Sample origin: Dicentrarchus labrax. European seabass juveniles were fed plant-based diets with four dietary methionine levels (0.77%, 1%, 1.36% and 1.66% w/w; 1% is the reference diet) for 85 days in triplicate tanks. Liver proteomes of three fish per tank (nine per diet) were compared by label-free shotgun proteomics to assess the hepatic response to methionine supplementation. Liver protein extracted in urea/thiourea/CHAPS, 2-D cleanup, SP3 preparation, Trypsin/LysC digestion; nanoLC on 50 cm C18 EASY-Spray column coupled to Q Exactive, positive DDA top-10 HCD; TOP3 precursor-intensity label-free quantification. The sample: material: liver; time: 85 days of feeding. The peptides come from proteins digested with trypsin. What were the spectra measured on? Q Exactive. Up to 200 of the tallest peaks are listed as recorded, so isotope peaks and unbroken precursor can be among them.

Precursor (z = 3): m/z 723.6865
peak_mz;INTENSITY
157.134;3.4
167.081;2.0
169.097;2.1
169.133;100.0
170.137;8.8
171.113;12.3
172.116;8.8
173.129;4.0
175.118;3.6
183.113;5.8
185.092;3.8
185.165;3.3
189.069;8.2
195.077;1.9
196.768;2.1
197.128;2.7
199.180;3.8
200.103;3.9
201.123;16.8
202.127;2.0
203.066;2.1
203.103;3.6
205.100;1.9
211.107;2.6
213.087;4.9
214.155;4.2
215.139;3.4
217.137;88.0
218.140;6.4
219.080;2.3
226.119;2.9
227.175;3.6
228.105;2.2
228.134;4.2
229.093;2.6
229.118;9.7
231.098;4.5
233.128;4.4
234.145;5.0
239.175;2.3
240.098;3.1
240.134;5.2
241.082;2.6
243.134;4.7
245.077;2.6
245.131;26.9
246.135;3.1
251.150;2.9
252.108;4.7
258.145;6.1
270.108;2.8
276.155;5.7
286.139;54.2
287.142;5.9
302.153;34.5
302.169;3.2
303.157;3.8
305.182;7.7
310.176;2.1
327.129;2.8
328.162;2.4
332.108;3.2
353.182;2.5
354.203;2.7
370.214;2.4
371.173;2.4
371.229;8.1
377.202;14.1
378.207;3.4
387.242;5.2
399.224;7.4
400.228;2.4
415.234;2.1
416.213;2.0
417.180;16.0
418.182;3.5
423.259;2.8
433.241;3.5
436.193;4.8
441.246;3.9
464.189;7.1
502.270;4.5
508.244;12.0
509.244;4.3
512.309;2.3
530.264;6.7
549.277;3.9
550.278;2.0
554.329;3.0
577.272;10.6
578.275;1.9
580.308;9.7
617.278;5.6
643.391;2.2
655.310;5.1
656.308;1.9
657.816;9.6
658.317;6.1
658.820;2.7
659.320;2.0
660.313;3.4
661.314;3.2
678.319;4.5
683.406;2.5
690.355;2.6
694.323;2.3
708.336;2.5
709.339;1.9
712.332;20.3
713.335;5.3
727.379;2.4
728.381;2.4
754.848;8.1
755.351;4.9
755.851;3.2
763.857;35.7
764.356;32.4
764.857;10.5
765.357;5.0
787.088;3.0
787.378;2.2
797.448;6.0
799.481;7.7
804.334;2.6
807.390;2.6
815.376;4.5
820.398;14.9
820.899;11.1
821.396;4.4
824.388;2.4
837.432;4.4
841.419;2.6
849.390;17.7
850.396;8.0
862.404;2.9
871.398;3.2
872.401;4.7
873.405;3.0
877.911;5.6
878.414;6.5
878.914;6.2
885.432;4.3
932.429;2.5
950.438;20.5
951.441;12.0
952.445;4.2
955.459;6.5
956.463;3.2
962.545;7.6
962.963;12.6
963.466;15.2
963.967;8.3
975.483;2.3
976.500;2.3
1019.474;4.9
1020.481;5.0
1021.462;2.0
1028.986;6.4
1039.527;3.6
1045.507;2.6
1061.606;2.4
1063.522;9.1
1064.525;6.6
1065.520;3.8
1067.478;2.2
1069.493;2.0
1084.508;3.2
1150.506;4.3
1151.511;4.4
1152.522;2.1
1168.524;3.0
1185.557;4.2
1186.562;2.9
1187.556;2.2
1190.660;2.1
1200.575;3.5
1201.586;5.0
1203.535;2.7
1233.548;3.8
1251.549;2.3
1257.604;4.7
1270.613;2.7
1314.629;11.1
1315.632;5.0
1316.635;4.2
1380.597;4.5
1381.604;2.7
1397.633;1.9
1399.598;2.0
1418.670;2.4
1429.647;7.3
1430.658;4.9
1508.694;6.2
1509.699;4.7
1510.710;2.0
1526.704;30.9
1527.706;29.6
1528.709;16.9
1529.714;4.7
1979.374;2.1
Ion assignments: 276.155 y2 +EK, 377.202 y3 +T, 508.244 y4 +M, 655.310 y5 +F, 328.162 y5^2, 712.332 y6 +G, 849.390 y7 +H, 950.438 y8 +T, 1063.522 y9 +L, 1200.575 y10 +H, 1257.604 y11 +G, 1314.629 y12 +G, 657.816 y12^2, 1429.647 y13 +D, 1526.704 y14 +P, 763.857 y14^2, 820.398 y15^2 +L, 877.911 y16^2 +D, 962.963 y18^2 +GL, 245.131 b2 +IM, 302.153 b3 +G, 415.234 b4 +L, 530.264 b5 +D, 258.145 y2-18, 694.323 y6-18, 932.429 y8-18, 1045.507 y9-18, 1508.694 y14-18, 754.848 y14-18^2, 1019.474 y19-18^2, 217.137 a2, 387.242 a4, 502.270 a5, 171.113 internal GL, 185.092 internal PD-28, 189.069 internal MG, 197.128 internal LT-18, 201.123 internal LD-28, 203.103 internal TE-28, 213.087 internal PD, 215.139 internal LT, 229.118 internal LD, 231.098 internal TE, 251.150 internal HL, 252.108 internal GGH, 270.108 internal PDG, 286.139 internal GLD, 327.129 internal PDGG, 399.224 internal GLDL, 417.180 internal MGLD, 464.189 internal PDGGH, 577.272 internal PDGGHL, 202.127 internal LD-28 isotope, 218.140 a2 isotope, 246.135 b2 isotope, 287.142 internal GLD isotope, 303.157 b3 isotope, 378.207 y3 isotope, 400.228 internal GLDL isotope, 418.182 internal MGLD isotope, 509.244 y4 isotope, 578.275 internal PDGGHL isotope, 656.308 y5 isotope, 658.317 y12^2 isotope, 658.820 y12^2 2nd isotope, 659.320 y12^2 3rd isotope, 713.335 y6 isotope, 755.351 y14-18^2 isotope, 755.851 y14-18^2 2nd isotope, 764.356 y14^2 isotope, 764.857 y14^2 2nd isotope, 765.357 y14^2 3rd isotope, 820.899 y15^2 isotope, 821.396 y15^2 2nd isotope, 850.396 y7 isotope, 878.414 y16^2 isotope, 878.914 y16^2 2nd isotope, 951.441 y8 isotope, 952.445 y8 2nd isotope, 963.466 y18^2 isotope, 963.967 y18^2 2nd isotope, 1064.525 y9 isotope, 1065.520 y9 2nd isotope, 1201.586 y10 isotope, 1315.632 y12 isotope, 1316.635 y12 2nd isotope, 1430.658 y13 isotope, 1509.699 y14-18 isotope, 1510.710 y14-18 2nd isotope, 1527.706 y14 isotope, 1528.709 y14 2nd isotope, 1529.714 y14 3rd isotope
Proposed peptide: IMGLDLPDGGHLTHGFMTEK
Assignment confidence: 0.99
Monoisotopic mass: 2168.0394 Da | Intensity explained: 65% | Cleavages seen: 17 of 19 | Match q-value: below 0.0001